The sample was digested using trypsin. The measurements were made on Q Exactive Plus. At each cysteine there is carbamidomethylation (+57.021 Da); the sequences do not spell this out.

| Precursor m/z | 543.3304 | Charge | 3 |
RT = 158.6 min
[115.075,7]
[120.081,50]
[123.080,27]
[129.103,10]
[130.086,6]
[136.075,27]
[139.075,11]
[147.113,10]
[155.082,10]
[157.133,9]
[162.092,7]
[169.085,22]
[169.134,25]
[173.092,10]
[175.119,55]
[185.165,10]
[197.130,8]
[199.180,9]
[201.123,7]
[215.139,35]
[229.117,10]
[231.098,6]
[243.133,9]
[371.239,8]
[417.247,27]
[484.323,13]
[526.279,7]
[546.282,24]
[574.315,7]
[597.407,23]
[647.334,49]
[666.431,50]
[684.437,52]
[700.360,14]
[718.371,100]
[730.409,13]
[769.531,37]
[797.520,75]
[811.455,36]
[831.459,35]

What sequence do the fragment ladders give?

The precursor has m/z 543.3304 and charge 3+, which gives a neutral mass of 1626.969 Da.

The y series is read from the C-terminus and starts from water plus a proton (19.018):
y1 175.119: +156.101 = R
y3 417.247: +242.128 = a gap consistent with E + L/I, or K + N
y4 546.282: +129.035 = E
y5 647.334: +101.052 = T
y6 718.371: +71.037 = A
y7 831.459: +113.088 = L/I
Going from the last y ion to the whole peptide (MH+): 796.52 = unidentified residues

b ladder, starting at 1.007 for a proton, read from the N-terminus:
b? 371.239: +370.232 = unidentified residues
b? 484.323: +113.084 = L/I
b? 597.407: +113.084 = L/I
b? 684.437: +87.030 = S
b? 797.520: +113.083 = L/I

So far the sequence reads (370.232 Da)LLSLLATE(242.128 Da)R, with masses in place of the unread parts. L = Leu or Ile.

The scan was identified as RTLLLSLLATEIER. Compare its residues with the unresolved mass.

RTL accounts for the 370.232 gap (calc. 370.233).
IE accounts for the 242.128 gap (calc. 242.127).
Its calculated mass is 1626.967 Da, and the precursor gives 1626.969.

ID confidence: 99%
Matched peaks:
AT-H2O internal: 155.082
AT internal: 173.092
y1: 175.119
TL-H2O internal: 197.130
LS internal: 201.123
TL internal: 215.139
TE internal: 231.098
EI internal: 243.133
b3: 371.239
y3: 417.247
b4: 484.323
y4: 546.282
b5: 597.407
y5: 647.334
b6-H2O: 666.431
b6: 684.437
y6-H2O: 700.360
y6: 718.371
a7: 769.531
b7: 797.520
y7: 831.459